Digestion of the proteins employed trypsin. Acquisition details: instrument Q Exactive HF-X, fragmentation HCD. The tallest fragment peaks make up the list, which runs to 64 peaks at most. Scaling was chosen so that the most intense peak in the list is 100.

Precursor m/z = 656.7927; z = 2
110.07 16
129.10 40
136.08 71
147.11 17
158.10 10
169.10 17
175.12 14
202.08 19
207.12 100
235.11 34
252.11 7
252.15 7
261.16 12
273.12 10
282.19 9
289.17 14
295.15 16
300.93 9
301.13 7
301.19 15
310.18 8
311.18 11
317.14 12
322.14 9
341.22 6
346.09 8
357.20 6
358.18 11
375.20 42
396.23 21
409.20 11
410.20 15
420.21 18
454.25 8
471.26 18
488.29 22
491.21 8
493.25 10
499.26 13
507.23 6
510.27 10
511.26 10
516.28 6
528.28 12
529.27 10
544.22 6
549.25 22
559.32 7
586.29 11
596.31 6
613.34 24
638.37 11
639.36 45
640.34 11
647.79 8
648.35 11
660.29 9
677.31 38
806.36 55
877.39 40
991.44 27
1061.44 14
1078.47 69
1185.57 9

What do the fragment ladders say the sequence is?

The precursor is at m/z 656.7927, its charge is 2+, and its neutral mass is 1311.571 Da.

y-ion series, C-terminus onward, starting at 19.018 (water plus a proton):
y1 175.12: +156.10 = R
y2 289.17: +114.05 = N
y3 420.21: +131.04 = M
y4 549.25: +129.04 = E
y5 677.31: +128.06 = Q
y6 806.36: +129.05 = E
y7 877.39: +71.03 = A
y8 991.44: +114.05 = N
y9 1078.47: +87.03 = S
Last y ion to MH+: 234.11 = a gap that may be A + Y, or F + S, or H + P (this step gives no order)

The b ions, taken from the N-terminus, build up from a proton (1.007):
b2 235.11: +234.10 = a gap that may be A + Y, or F + S, or H + P (this step gives no order)
b3 322.14: +87.03 = S
b5 507.23: +185.09 = a gap that may be A + N, or G + Q (this step gives no order)

So far the sequence reads [234.10]SNAEQEMNR, with masses in place of the unread parts.

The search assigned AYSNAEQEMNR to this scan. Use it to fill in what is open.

234.10 = AY (calculated 234.100)
Its calculated mass is 1311.551 Da, and the precursor gives 1311.571.

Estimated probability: 0.99
Fragment ions:
175.12: y1
289.17: y2
420.21: y3
549.25: y4
677.31: y5
806.36: y6
877.39: y7
991.44: y8
1078.47: y9
235.11: b2
322.14: b3
507.23: b5
158.10: y1-NH3
660.29: y5-NH3
1061.44: y9-NH3
207.12: a2
647.79: precursor-H2O(2+)
202.08: int(SN)
273.12: int(SNA)
136.08: Imm-Y